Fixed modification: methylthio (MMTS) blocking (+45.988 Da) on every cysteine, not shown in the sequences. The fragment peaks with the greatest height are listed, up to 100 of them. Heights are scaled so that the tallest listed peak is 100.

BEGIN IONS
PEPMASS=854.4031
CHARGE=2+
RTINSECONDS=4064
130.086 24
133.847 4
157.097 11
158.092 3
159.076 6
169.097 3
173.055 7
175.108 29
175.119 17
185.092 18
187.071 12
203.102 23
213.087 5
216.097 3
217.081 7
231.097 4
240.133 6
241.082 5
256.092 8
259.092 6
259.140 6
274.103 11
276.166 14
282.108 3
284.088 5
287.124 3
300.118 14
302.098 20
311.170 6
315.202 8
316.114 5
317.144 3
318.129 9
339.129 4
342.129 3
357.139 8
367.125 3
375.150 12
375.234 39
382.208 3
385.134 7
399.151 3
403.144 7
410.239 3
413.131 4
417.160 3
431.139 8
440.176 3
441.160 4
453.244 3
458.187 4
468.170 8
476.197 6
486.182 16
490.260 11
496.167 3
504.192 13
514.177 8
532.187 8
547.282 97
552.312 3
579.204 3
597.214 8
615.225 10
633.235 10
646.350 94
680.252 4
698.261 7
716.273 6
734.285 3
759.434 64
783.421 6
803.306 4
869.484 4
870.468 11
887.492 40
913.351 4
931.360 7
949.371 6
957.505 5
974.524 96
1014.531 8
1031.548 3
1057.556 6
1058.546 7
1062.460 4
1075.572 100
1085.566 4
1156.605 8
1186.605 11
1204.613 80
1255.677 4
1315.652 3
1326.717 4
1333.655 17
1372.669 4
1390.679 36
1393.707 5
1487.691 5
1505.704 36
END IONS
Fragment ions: internal VG (157.097), y1-17 (158.092), internal GE-28 (159.076), internal DG (173.055), a2 (175.108), y1 (175.119), b2-18 (185.092), internal GE (187.071), b2 (203.102), internal ET-18 (213.087), internal SQ (216.097), internal TD (217.081), internal ET (231.097), internal EE-18 (241.082), internal TDG-18 (256.092), internal EE (259.092), y2-17 (259.140), internal TDG (274.103), y2 (276.166), internal DGE-18 (284.088), b3-18 (300.118), internal DGE (302.098), internal GEE (316.114), internal TSQ (317.144), b3 (318.129), b4-18 (357.139), b4 (375.150), y3 (375.234), internal TDGE (403.144), internal GEET (417.160), internal DGEE (431.139), a5 (476.197), b5-18 (486.182), y4 (490.260), b5 (504.192), y5 (547.282), b6-18 (615.225), b6 (633.235), y6 (646.350), b7-18 (716.273), b7 (734.285), y7 (759.434), b8-18 (803.306), y8-18 (869.484), y8-17 (870.468), y8 (887.492), b9-18 (931.360), b9 (949.371), y9-17 (957.505), y9 (974.524), y10-18 (1057.556), y10-17 (1058.546), b10 (1062.460), y10 (1075.572), y11-18 (1186.605), y11 (1204.613), y12-18 (1315.652), y12 (1333.655), y13-18 (1372.669), y13 (1390.679), y14-18 (1487.691), y14 (1505.704)
Best candidate: TTDGEETSQIVGDVTR [0.99]
Calculated monoisotopic mass: 1706.7959 Da
Error: -2.5 ppm
Protein: Uncharacterized protein (AXG93_2381s1380, A0A176VQ56)
Protein positions: 3943-3958
Taxon: Marchantia polymorpha
Order taken from the database: none

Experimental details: Organism: Marchantia polymorpha. Cleaved with trypsin. Instrument used: Orbitrap Exploris 480. Fragmentation used: HCD.